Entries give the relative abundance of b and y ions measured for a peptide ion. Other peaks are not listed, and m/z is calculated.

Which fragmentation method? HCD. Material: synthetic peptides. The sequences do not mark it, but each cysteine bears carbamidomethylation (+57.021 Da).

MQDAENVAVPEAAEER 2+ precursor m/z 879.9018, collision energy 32
175.119 (81) <y_1+>
260.106 (110) <b_2+>
304.162 (103) <y_2+>
375.133 (155) <b_3+>
433.204 (22) <y_3+>
446.170 (60) <b_4+>
504.241 (31) <y_4+>
575.278 (93) <y_5+>
689.256 (31) <b_6+>
704.321 (18) <y_6+>
788.324 (43) <b_7+>
801.374 (999) <y_7+>
859.361 (27) <b_8+>
900.442 (238) <y_8+>
958.430 (13) <b_9+>
971.479 (645) <y_9+>
1070.548 (152) <y_10+>
1184.591 (206) <y_11+>
1313.633 (107) <y_12+>
1384.670 (65) <y_13+>
1499.697 (126) <y_14+>

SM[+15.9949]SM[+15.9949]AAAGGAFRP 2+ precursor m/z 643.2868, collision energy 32
116.071 (22) <y_1+>
235.075 (549) <b_2+>
272.172 (96) <y_2+>
322.107 (187) <b_3+>
338.182 (5) <y_7++>
419.240 (83) <y_3+>
469.142 (77) <b_4+>
482.737 (16) <y_10++>
490.277 (59) <y_4+>
526.253 (22) <y_11++>
540.179 (68) <b_5+>
547.299 (144) <y_5+>
585.755 (25) <b_12++>
599.771 (11) <y_12++>
604.320 (802) <y_6+>
675.357 (999) <y_7+>
682.253 (20) <b_7+>
739.275 (5) <b_8+>
746.394 (852) <y_8+>
796.296 (4) <b_9+>
817.432 (861) <y_9+>
867.333 (6) <b_10+>
964.467 (155) <y_10+>
1051.499 (498) <y_11+>
1170.503 (8) <b_12+>

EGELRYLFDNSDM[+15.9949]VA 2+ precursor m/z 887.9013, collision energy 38
187.071 (118) <b_2+>
189.123 (194) <y_2+>
316.114 (205) <b_3+>
336.159 (116) <y_3+>
585.299 (577) <b_5+>
730.348 (224) <y_12++>
748.362 (267) <b_6+>
861.446 (668) <b_7+>
1008.515 (614) <b_8+>
1123.542 (999) <b_9+>
1237.585 (351) <b_10+>
1324.617 (70) <b_11+>
1439.644 (700) <b_12+>

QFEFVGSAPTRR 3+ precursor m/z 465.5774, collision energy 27
175.119 (55) <y_1+>
265.164 (47) <y_4++>
276.134 (29) <b_2+>
300.682 (36) <y_5++>
344.198 (46) <y_6++>
372.709 (999) <y_7++>
405.177 (14) <b_3+>
422.243 (618) <y_8++>
495.778 (763) <y_9++>
529.320 (45) <y_4+>
560.299 (784) <y_10++>
610.807 (18) <b_11++>
633.833 (196) <y_11++>
687.390 (27) <y_6+>
744.411 (19) <y_7+>

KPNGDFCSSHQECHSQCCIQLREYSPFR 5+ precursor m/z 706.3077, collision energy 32
175.119 (428) <y_1+>
226.155 (159) <b_2+>
322.187 (50) <y_2+>
419.240 (130) <y_3+>
477.743 (99) <y_7++>
506.272 (101) <y_4+>
512.246 (250) <b_5+>
534.285 (83) <y_8++>
562.225 (88) <b_14+++>
565.738 (75) <b_10++>
591.235 (177) <b_15+++>
598.315 (169) <y_9++>
615.291 (64) <y_14+++>
629.767 (110) <b_11++>
654.857 (274) <y_10++>
659.315 (215) <b_6+>
660.977 (173) <y_15+++>
669.336 (207) <y_5+>
694.288 (290) <b_12++>
714.321 (137) <y_16+++>
734.872 (498) <y_11++>
757.335 (74) <y_17+++>
774.304 (254) <b_13++>
800.021 (128) <y_18+++>
814.887 (999) <y_12++>
819.345 (96) <b_7+>
842.833 (148) <b_14++>
845.707 (370) <y_19+++>
874.718 (227) <y_20+++>
878.917 (634) <y_13++>
903.729 (280) <y_21+++>
922.433 (846) <y_14++>
957.072 (173) <y_22+++>
990.962 (150) <y_15++>
993.409 (181) <b_9+>
1006.095 (136) <y_23+++>
1063.444 (187) <y_25+++>
1070.977 (158) <y_16++>
1135.499 (110) <y_17++>
1199.528 (178) <y_18++>

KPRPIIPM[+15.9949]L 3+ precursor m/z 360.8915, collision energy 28
132.102 (118) <y_1+>
279.137 (13) <y_2+>
296.700 (54) <b_5++>
353.242 (999) <b_6++>
376.190 (10) <y_3+>
382.256 (9) <b_3+>
401.769 (292) <b_7++>
475.286 (56) <b_8++>
479.309 (7) <b_4+>
592.393 (71) <b_5+>
705.477 (216) <b_6+>

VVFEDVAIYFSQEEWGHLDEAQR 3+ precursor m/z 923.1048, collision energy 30
175.119 (235) <y_1+>
199.144 (864) <b_2+>
303.178 (69) <y_2+>
346.213 (98) <b_3+>
374.215 (246) <y_3+>
463.228 (216) <y_8++>
503.257 (419) <y_4+>
590.282 (505) <b_5+>
618.284 (385) <y_5+>
731.368 (401) <y_6+>
760.388 (92) <b_7+>
792.856 (526) <y_13++>
866.390 (735) <y_14++>
868.427 (406) <y_7+>
925.449 (939) <y_8+>
947.921 (999) <y_15++>
1004.463 (512) <y_16++>
1039.982 (835) <y_17++>
1089.516 (92) <y_18++>
1111.528 (545) <y_9+>
1147.030 (113) <y_19++>
1211.551 (101) <y_20++>
1240.571 (238) <y_10+>
1285.085 (241) <y_21++>
1369.613 (233) <y_11+>
1497.672 (105) <y_12+>
1584.704 (300) <y_13+>
1731.772 (82) <y_14+>

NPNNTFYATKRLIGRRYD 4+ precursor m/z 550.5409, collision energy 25
134.045 (155) <y_1+>
212.103 (211) <b_2+>
326.146 (53) <b_3+>
440.189 (30) <b_4+>
450.265 (109) <y_11+++>
474.249 (16) <b_12+++>
504.620 (342) <y_12+++>
553.642 (542) <y_13+++>
587.325 (497) <y_14+++>
625.339 (795) <y_15+++>
639.375 (21) <y_10++>
663.354 (999) <y_16+++>
695.704 (357) <y_17+++>

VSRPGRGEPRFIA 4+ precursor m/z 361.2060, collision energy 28
187.108 (3) <b_2+>
203.139 (4) <y_2+>
302.184 (2) <y_5++>
327.196 (3) <b_6++>
343.209 (3) <b_3+>
364.872 (140) <b_10+++>
367.205 (3) <y_10+++>
413.895 (85) <b_11+++>
419.239 (28) <y_11+++>
420.228 (22) <b_8++>
448.249 (999) <y_12+++>
451.590 (41) <b_12+++>
501.778 (5) <y_9++>
546.805 (3) <b_10++>
550.304 (67) <y_10++>
603.361 (27) <y_5+>
620.339 (3) <b_11++>
789.425 (4) <y_7+>